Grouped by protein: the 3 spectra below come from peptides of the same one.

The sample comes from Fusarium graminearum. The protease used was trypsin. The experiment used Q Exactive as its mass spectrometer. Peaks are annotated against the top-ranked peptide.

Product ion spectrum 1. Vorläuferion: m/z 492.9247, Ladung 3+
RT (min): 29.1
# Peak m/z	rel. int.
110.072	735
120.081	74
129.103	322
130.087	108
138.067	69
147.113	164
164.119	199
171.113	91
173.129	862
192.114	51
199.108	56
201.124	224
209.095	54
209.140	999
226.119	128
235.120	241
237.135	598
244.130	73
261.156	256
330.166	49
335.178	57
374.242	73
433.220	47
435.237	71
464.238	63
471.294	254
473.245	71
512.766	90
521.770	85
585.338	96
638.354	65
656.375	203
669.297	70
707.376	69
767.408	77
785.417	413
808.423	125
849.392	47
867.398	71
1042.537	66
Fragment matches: 209.140 a2; 110.072 imm. H; 237.135 b2; 129.103 y1-H2O; 261.156 y2; 235.120 PH internal; 147.113 y1; 808.423 y7; 130.087 y1-NH3; 171.113 PT-CO internal; 512.766 y9-H2O^2+; 521.770 y9^2+; 120.081 imm. F; 374.242 y3; 244.130 y2-NH3; 473.245 y8^2+; 435.237 b4; 669.297 PHTAFD internal; 707.376 y6; 1042.537 y9; 464.238 y8-H2O^2+; 335.178 b6^2+; 199.108 PT internal; 433.220 PTPH internal
Candidate sequences:
1. HVPTPHTAFDLNK (firm, 99%)
Likely co-fragmented peptide: SLEANPLGGK (2+), giving 201.124 b2; 330.166 b3; 471.294 y5; 585.338 y6; 656.375 y7; 785.417 y8

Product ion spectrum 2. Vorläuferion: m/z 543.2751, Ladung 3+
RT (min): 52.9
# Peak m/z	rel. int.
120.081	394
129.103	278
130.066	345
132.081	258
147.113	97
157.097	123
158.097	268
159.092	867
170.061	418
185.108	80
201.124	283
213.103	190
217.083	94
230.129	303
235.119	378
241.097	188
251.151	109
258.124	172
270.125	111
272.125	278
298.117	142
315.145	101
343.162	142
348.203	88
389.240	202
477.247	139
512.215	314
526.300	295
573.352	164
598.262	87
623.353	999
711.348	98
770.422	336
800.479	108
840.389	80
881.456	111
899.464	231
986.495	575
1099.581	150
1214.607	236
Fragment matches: 623.353 y5; 159.092 imm. W; 986.495 y8; 120.081 imm. F; 235.119 PH internal; 770.422 y6; 230.129 a2; 526.300 y4; 201.124 LS internal; 129.103 y1-H2O; 272.125 GVD internal; 1214.607 y10; 899.464 y7; 389.240 y3; 258.124 b2; 1099.581 y9; 343.162 AGVD internal; 477.247 PHLE internal; 157.097 GV internal; 881.456 y7-H2O; 251.151 HL internal; 315.145 b3; 711.348 b7-H2O; 147.113 y1; 217.083 SE internal; 348.203 PHL internal; 840.389 b8-H2O
Candidate sequences:
1. WAGVDLSEFPHLEK (firm, 99%)

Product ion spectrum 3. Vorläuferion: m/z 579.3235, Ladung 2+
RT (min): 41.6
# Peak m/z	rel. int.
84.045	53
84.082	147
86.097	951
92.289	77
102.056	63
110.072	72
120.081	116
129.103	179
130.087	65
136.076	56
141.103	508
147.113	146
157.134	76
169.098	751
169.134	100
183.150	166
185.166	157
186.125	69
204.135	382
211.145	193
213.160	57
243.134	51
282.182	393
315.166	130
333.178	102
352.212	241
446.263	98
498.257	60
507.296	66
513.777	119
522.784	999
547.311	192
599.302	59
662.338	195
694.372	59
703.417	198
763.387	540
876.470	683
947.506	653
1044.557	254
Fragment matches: 522.784 y10^2+; 86.097 imm. L/I; 169.098 PA internal; 876.470 y8; 947.506 y9; 763.387 y7; 141.103 PA-CO internal; 282.182 b3; 204.135 y2; 1044.557 y10; 662.338 y6; 211.145 b2; 547.311 y5; 129.103 y1-H2O; 183.150 a2; 84.082 imm. K-NH3; 147.113 y1; 315.166 y3-H2O; 513.777 y10-H2O^2+; 333.178 y3; 446.263 y4; 186.125 y2-H2O; 130.087 y1-NH3; 102.056 imm. E; 498.257 PALTD internal; 599.302 PALTDT internal; 694.372 b7-H2O; 84.045 imm. E-H2O; 243.134 LE internal
Candidate sequences:
1. IPALTDTLEGK (firm, 99%)

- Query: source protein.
  Glutathione S-transferase (FUG_LOCUS511876, A0A4U9EYM9, Gibberella zeae).

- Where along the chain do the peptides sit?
  IPALTDTLEGK (73-83), WAGVDLSEFPHLEK (199-212), HVPTPHTAFDLNK (228-240).

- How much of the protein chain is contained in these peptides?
  Coverage: 38 of 267 residues, 14%.